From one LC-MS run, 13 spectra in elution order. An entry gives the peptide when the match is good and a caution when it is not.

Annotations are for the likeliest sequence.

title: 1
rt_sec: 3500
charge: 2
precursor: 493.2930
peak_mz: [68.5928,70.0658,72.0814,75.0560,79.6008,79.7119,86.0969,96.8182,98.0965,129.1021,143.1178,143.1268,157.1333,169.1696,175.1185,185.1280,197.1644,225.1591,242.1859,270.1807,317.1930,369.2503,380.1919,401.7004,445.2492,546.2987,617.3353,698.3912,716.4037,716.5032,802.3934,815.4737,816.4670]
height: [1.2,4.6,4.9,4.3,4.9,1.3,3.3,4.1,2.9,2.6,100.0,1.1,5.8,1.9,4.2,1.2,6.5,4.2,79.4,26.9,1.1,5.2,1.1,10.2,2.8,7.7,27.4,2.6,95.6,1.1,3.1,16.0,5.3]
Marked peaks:
| m/z | ion |
|---|---|
| 72.0814 | immonium V |
| 86.0969 | immonium L/I |
| 143.1178 | a1 |
| 175.1185 | y1 |
| 242.1859 | a2 |
| 270.1807 | b2 |
| 317.1930 | y3 |
| 369.2503 | b3 |
| 445.2492 | y4 |
| 546.2987 | y5 |
| 617.3353 | y6 |
| 698.3912 | y7-H2O |
| 716.4037 | y7 |
| 815.4737 | y8 |
Best candidate: [Carbamidomethyl]-IVVATQAAR (prob. 80%) or none of these (prob. 20%)
Precursor neutral mass: 984.571 Da

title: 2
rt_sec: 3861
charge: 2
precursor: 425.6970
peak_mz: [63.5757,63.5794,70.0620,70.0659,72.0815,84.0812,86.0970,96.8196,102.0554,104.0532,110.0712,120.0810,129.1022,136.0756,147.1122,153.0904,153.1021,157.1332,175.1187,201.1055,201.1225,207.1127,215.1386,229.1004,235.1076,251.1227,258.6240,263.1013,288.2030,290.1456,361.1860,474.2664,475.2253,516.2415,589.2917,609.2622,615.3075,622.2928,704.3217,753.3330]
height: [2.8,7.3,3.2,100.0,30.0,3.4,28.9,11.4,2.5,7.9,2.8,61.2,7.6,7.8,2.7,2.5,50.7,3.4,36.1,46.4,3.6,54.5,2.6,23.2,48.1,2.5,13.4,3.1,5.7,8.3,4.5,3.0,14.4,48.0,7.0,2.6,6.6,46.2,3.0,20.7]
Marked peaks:
| m/z | ion |
|---|---|
| 70.0659 | immonium P |
| 104.0532 | immonium M |
| 120.0810 | immonium F |
| 175.1187 | y1 |
| 201.1055 | a2 |
| 229.1004 | b2 |
| 290.1456 | y2 |
| 361.1860 | y3 |
| 475.2253 | y4 |
| 622.2928 | y5 |
| 753.3330 | y6 |
Best candidate: PMFNADR (prob. 99%)
Calculated monoisotopic mass: 849.3803 Da
Precursor mass error: -1.0 ppm
Bond coverage: 6 of 6
Precursor neutral mass: 849.379 Da

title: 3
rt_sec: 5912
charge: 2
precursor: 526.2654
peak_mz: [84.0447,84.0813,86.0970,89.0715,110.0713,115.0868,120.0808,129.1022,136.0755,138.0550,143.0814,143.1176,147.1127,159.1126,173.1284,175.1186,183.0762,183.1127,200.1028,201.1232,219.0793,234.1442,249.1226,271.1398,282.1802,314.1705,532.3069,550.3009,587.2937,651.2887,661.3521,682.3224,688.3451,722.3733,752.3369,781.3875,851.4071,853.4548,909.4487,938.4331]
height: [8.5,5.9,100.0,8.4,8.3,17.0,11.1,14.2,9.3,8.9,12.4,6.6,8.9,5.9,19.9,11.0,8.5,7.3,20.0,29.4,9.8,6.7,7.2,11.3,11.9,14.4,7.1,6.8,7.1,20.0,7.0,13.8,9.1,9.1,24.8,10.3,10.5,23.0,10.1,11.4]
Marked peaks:
| m/z | ion |
|---|---|
| 84.0813 | immonium K-NH3 |
| 86.0970 | immonium L/I |
| 129.1022 | y1-H2O |
| 147.1127 | y1 |
| 173.1284 | a2 |
| 183.1127 | b2-H2O |
| 201.1232 | b2 |
| 282.1802 | b3-H2O |
| 587.2937 | y6-CH4SO |
| 651.2887 | y6 |
| 752.3369 | y7 |
| 851.4071 | y8 |
| 938.4331 | y9 |
Best candidate: ISVTGGWM[Oxidation]GK (prob. 60%) or ISVTGGW[Oxidation]MGK (prob. 10%) or AAGAVAMFGEK (prob. 5%) or none of these (prob. 25%)
Precursor neutral mass: 1050.516 Da

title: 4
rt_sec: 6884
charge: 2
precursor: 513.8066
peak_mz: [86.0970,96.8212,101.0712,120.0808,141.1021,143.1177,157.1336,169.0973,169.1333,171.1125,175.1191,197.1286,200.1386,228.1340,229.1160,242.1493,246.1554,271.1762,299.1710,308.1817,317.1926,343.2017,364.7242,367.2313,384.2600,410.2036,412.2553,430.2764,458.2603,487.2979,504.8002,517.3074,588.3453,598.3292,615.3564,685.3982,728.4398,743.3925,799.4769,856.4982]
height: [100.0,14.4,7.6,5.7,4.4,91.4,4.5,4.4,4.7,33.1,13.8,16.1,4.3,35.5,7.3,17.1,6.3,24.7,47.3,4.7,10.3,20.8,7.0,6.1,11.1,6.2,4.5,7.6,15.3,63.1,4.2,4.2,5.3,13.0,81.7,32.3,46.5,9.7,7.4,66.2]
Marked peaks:
| m/z | ion |
|---|---|
| 86.0970 | immonium L/I |
| 101.0712 | immonium Q |
| 143.1177 | a2 |
| 171.1125 | b2 |
| 175.1191 | y1 |
| 200.1386 | a3 |
| 228.1340 | b3 |
| 242.1493 | internal-IQ |
| 246.1554 | y2 |
| 271.1762 | a4 |
| 299.1710 | b4 |
| 308.1817 | y6²⁺ |
| 317.1926 | y3 |
| 364.7242 | y7²⁺ |
| 384.2600 | a5 |
| 412.2553 | b5 |
| 430.2764 | y4 |
| 487.2979 | y5 |
| 504.8002 | prec-H2O²⁺ |
| 598.3292 | y6-NH3 |
| 615.3564 | y6 |
| 728.4398 | y7 |
| 799.4769 | y8 |
| 856.4982 | y9 |
Best candidate: GIGAIQGLAAR (prob. 99%)
Calculated monoisotopic mass: 1025.5982 Da
Precursor mass error: +0.5 ppm
Bond coverage: 9 of 10
Precursor neutral mass: 1025.599 Da

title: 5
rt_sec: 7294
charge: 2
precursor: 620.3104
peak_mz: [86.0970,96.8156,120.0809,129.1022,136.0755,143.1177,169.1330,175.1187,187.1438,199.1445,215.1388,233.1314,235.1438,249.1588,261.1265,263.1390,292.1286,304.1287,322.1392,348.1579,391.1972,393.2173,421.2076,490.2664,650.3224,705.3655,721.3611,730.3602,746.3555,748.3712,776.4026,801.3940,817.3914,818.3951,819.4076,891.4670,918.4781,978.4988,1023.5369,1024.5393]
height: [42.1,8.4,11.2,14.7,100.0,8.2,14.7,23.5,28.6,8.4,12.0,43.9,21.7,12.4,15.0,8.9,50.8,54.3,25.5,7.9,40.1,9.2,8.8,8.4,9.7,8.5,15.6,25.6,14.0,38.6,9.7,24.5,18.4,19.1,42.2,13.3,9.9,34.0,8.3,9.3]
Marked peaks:
| m/z | ion |
|---|---|
| 86.0970 | immonium L/I |
| 120.0809 | immonium F |
| 175.1187 | y1 |
| 233.1314 | a2 |
| 261.1265 | b2 |
| 348.1579 | b3 |
| 650.3224 | y6 |
| 721.3611 | y7 |
| 891.4670 | y9 |
| 978.4988 | y10 |
Best candidate: M[Oxidation]ISGLAAEGFAR via the M+1 peak (prob. 90%)
Calculated monoisotopic mass: 1237.6125 Da
Bond coverage: 5 of 11
Precursor neutral mass: 1238.606 Da (M+1 peak)

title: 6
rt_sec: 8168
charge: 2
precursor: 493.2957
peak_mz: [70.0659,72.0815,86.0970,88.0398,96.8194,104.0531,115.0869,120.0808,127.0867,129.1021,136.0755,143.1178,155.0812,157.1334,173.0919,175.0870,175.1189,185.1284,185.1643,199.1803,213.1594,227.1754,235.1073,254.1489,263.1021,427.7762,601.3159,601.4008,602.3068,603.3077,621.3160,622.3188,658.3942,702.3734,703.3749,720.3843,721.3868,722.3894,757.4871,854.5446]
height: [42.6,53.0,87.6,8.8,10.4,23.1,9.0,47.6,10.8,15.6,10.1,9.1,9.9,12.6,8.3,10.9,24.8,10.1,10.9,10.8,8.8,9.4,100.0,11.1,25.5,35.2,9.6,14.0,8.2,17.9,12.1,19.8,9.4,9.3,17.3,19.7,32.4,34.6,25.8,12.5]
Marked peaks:
| m/z | ion |
|---|---|
| 70.0659 | immonium P |
| 72.0815 | immonium V |
| 86.0970 | immonium L/I |
| 104.0531 | immonium M |
| 175.1189 | y1 |
| 254.1489 | internal-PGV |
| 427.7762 | y8²⁺ |
| 601.4008 | y5 |
| 757.4871 | y7 |
| 854.5446 | y8 |
Best candidate: MPGVLLTVR (prob. 98%)
Calculated monoisotopic mass: 984.5790 Da
Precursor mass error: -2.2 ppm
Bond coverage: 4 of 8
Precursor neutral mass: 984.577 Da

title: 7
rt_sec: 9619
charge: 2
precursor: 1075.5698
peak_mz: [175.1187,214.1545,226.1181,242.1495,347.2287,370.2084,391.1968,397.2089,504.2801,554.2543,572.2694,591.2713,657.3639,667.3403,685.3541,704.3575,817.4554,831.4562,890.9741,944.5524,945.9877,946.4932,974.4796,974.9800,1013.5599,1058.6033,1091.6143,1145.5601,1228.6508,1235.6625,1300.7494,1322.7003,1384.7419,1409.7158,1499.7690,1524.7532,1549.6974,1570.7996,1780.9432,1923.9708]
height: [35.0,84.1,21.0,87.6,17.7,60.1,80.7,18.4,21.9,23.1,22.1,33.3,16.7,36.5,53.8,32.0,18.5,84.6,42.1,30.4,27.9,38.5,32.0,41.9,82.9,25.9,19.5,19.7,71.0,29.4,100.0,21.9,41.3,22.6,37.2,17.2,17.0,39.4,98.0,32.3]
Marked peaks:
| m/z | ion |
|---|---|
| 175.1187 | y1 |
| 214.1545 | a2 |
| 226.1181 | internal-QP |
| 242.1495 | b2 |
| 370.2084 | b3 |
| 397.2089 | internal-PIAD |
| 591.2713 | y5 |
| 704.3575 | y6 |
| 890.9741 | y17²⁺ |
| 946.4932 | y18-NH3²⁺ |
| 1013.5599 | y9 |
| 1228.6508 | y11 |
| 1384.7419 | y13 |
| 1499.7690 | y14 |
| 1570.7996 | y15 |
| 1780.9432 | y17 |
Best candidate: [Carbamidomethyl]-ALQPIADGVSQPVILGETER (prob. 70%) or none of these (prob. 30%)
Precursor neutral mass: 2149.125 Da

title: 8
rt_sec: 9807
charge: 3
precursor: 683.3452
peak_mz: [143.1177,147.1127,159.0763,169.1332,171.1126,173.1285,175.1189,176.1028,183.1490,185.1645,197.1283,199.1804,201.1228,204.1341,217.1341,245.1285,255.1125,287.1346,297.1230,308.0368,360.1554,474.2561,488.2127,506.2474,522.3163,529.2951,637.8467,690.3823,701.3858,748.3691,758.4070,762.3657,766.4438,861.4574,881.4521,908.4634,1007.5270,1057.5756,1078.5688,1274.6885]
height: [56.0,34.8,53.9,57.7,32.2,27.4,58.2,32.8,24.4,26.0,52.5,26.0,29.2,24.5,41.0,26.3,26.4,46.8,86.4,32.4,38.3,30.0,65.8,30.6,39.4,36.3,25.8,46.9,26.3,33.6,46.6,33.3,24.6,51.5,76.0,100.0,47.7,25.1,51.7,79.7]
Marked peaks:
| m/z | ion |
|---|---|
| 147.1127 | y1 |
| 159.0763 | b2 |
| 204.1341 | y3²⁺ |
| 287.1346 | b3 |
| 360.1554 | internal-PFD |
| 488.2127 | internal-QPFD |
| 637.8467 | y11²⁺ |
| 881.4521 | y15²⁺ |
| 908.4634 | y7 |
| 1007.5270 | y8 |
| 1078.5688 | y9 |
| 1274.6885 | y11 |
Best candidate: TGQPFDQPVAVGYSH[Carbamidomethyl]FLK (prob. 30%) or TGQPFDQPVAVGYSHFLK[Carbamidomethyl] (prob. 5%) or none of these (prob. 65%)
Precursor neutral mass: 2047.014 Da

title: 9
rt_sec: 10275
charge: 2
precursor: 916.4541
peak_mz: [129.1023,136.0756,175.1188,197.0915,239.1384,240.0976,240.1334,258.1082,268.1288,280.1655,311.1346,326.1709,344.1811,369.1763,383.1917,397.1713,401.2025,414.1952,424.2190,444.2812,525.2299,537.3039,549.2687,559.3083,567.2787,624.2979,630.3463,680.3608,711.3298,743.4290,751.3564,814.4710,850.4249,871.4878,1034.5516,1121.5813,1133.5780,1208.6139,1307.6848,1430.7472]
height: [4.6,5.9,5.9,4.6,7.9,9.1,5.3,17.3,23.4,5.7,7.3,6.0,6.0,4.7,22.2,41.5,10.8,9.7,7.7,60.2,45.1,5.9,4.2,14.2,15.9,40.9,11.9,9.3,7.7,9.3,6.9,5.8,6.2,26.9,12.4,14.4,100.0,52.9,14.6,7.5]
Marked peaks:
| m/z | ion |
|---|---|
| 129.1023 | y1-H2O |
| 136.0756 | immonium Y |
| 197.0915 | b2 |
| 240.0976 | internal-EQ-H2O |
| 240.1334 | a3 |
| 258.1082 | internal-EQ |
| 268.1288 | b3 |
| 369.1763 | a4 |
| 397.1713 | b4 |
| 444.2812 | y4 |
| 525.2299 | b5 |
| 559.3083 | y5 |
| 624.2979 | b6 |
| 630.3463 | y6 |
| 711.3298 | b7 |
| 743.4290 | y7 |
| 814.4710 | y8 |
| 871.4878 | y9 |
| 1034.5516 | y10 |
| 1121.5813 | y11 |
| 1208.6139 | y12 |
| 1307.6848 | y13 |
Best candidate: VN[Ammonia-loss]AEQVSSYGALADPSLK (prob. 70%) or none of these (prob. 30%)
Precursor neutral mass: 1830.894 Da

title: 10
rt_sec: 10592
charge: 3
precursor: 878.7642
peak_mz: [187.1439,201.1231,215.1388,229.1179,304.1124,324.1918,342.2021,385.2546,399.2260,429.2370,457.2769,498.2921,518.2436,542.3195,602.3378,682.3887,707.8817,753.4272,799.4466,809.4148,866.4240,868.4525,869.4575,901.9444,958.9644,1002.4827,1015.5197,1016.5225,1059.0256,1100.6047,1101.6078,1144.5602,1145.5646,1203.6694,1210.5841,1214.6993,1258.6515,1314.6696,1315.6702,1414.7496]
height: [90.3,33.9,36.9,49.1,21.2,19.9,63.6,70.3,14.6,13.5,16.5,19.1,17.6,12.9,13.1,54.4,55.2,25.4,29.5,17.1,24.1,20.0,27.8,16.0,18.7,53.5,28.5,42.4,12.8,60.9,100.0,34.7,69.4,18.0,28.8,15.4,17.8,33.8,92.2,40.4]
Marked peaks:
| m/z | ion |
|---|---|
| 187.1439 | a2 |
| 215.1388 | b2 |
| 304.1124 | internal-STD |
| 385.2546 | y3 |
| 518.2436 | b5 |
| 602.3378 | y9²⁺ |
| 707.8817 | y11²⁺ |
| 799.4466 | y6 |
| 866.4240 | y14²⁺ |
| 901.9444 | y15²⁺ |
| 958.9644 | y16²⁺ |
| 1002.4827 | y17²⁺ |
| 1059.0256 | y18²⁺ |
| 1203.6694 | y9 |
| 1210.5841 | y21²⁺ |
| 1414.7496 | y11 |
Best candidate: TISTDISNADSDPNPH[Carbamidomethyl]IWLDPIR (prob. 40%) or none of these (prob. 60%)
Precursor neutral mass: 2633.271 Da

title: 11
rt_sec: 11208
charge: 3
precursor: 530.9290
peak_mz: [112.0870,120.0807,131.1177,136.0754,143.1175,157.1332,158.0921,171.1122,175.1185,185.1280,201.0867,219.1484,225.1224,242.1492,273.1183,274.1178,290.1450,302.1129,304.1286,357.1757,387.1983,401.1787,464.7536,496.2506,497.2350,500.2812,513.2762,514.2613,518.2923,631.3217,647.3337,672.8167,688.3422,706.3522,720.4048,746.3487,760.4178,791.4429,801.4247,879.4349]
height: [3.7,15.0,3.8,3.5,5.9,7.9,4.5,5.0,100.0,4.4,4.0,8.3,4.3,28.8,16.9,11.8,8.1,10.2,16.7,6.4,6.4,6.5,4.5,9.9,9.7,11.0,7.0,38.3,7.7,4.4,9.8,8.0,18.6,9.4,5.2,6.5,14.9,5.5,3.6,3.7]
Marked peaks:
| m/z | ion |
|---|---|
| 112.0870 | immonium R-NH3 |
| 120.0807 | immonium F |
| 158.0921 | y1-NH3 |
| 175.1185 | y1 |
| 219.1484 | a2 |
| 464.7536 | y8²⁺ |
| 672.8167 | y11²⁺ |
| 720.4048 | y6 |
| 746.3487 | y12²⁺ |
| 791.4429 | y7 |
Best candidate: VFDWDHAFVLGER (prob. 99%)
Calculated monoisotopic mass: 1589.7627 Da
Precursor mass error: +1.6 ppm
Bond coverage: 6 of 12
Precursor neutral mass: 1589.765 Da

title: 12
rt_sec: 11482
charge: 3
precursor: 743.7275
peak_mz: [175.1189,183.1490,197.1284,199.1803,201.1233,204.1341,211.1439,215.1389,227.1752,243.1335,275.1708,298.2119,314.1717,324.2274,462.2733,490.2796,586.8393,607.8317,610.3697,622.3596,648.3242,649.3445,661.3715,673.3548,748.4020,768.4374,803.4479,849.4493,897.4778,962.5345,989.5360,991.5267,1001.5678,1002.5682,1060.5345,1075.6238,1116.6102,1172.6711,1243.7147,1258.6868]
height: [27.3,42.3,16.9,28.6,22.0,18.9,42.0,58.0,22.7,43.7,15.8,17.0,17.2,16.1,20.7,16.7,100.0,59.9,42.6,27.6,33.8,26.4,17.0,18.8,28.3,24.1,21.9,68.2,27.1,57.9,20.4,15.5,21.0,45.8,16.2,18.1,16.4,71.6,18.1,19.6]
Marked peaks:
| m/z | ion |
|---|---|
| 175.1189 | y1 |
| 610.3697 | y5 |
| 648.3242 | b5 |
| 768.4374 | y7 |
| 897.4778 | y8 |
Best candidate: HPNLWPPFTQIESAPLPQR via the M+1 peak (prob. 80%) or none of these (prob. 20%)
Precursor neutral mass: 2228.161 Da (M+1 peak)

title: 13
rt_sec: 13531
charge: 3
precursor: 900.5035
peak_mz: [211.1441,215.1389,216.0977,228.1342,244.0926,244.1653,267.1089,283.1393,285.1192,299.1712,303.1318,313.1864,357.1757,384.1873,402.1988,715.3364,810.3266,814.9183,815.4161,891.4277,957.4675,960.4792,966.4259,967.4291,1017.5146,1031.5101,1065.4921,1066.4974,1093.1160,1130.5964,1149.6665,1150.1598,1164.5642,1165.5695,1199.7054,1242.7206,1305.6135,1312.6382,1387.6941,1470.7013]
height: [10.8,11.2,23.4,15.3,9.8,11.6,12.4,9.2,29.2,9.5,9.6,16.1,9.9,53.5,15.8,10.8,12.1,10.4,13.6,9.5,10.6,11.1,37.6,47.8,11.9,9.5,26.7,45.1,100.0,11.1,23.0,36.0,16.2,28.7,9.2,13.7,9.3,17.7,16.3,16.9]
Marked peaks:
| m/z | ion |
|---|---|
| 216.0977 | b2 |
| 228.1342 | internal-GIG |
| 285.1192 | b3-H2O |
| 303.1318 | b3 |
| 384.1873 | b4-H2O |
| 402.1988 | b4 |
| 1093.1160 | y22²⁺ |
| 1149.6665 | y23²⁺ |
| 1150.1598 | y23²⁺ isotope |
| 1242.7206 | y25²⁺ |
Best candidate: [Carbamidomethyl]-GTSVLPGINVGIGKDDTLFALTAGVVK (prob. 35%) or none of these (prob. 65%)
Precursor neutral mass: 2698.489 Da

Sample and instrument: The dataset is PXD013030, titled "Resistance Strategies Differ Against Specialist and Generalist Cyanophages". Experimental condition: organism: Synechococcus; treatment: cyanophage infection. Enzymatic digestion was performed using trypsin. Measured on Q Exactive (HCD).